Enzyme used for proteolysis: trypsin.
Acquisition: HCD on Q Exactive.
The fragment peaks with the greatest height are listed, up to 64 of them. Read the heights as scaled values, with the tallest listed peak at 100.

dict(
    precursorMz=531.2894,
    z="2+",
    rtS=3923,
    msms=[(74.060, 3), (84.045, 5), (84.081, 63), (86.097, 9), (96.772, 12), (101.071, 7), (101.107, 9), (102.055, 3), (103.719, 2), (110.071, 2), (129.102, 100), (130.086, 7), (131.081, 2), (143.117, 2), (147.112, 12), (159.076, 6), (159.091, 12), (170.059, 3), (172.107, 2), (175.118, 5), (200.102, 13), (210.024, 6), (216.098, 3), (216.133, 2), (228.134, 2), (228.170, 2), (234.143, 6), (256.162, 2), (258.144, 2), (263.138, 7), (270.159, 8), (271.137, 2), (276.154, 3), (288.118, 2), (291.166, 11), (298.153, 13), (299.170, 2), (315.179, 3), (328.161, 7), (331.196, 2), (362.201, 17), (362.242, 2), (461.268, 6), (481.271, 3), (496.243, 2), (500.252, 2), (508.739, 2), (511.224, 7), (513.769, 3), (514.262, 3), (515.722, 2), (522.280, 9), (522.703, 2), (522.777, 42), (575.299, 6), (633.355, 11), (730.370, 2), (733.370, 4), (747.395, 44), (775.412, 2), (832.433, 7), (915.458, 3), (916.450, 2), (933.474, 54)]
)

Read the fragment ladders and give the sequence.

The precursor ion (m/z 531.2894, charge 2+) has a neutral mass of 1060.564 Da.

The y-ion series, read from the C-terminus, with a start of 19.018 (water plus a proton):
y1 147.112: +128.094 = K
y2 234.143: +87.031 = S
y3 291.166: +57.023 = G
y4 362.201: +71.035 = A
y5 461.268: +99.067 = V
y7 633.355: +172.087 = a gap that may be A + T (this step gives no order)
y8 747.395: +114.040 = N
y9 933.474: +186.079 = W
Delta mass, final y ion to intact peptide (MH+): 128.10 = K

The b ladder begins at 1.007 (a proton) and is read from the N-terminus:
b2 315.179: +314.172 = a gap that may be K + W (this step gives no order)
b ion 915.458: +600.279 = a gap, left open
Delta mass, final b ion to full peptide (MH+ minus water): 128.10 = K

Reading, N- to C-terminus: KWN[172.087]VAGSK (unresolved stretches are given as masses).

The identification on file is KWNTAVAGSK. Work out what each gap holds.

The gap of 172.087 is TA, calculated 172.085.
Whole peptide: calculated 1060.567 Da, measured 1060.564.

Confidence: 99%
Fragment ions: y_1-H2O at 129.10, imm(K-NH3) at 84.08, y_9 at 933.47, y_8 at 747.40, precursor-NH3^2+ at 522.78, y_4 at 362.20, b_2-NH3 at 298.15, y_1 at 147.11, imm(W) at 159.09, y_7 at 633.36, y_3 at 291.17, a_1 at 101.11, precursor-H2O^2+ at 522.28, y_1-NH3 at 130.09, y_2 at 234.14, y_5 at 461.27, imm(T) at 74.06, b_9 at 915.46, b_2 at 315.18, internal-NT at 216.10, y_8-NH3 at 730.37, y_9-NH3 at 916.45, internal-AVAG at 299.17, y_2-H2O at 216.13, internal-VAG at 228.13, y_6-NH3^2+ at 258.14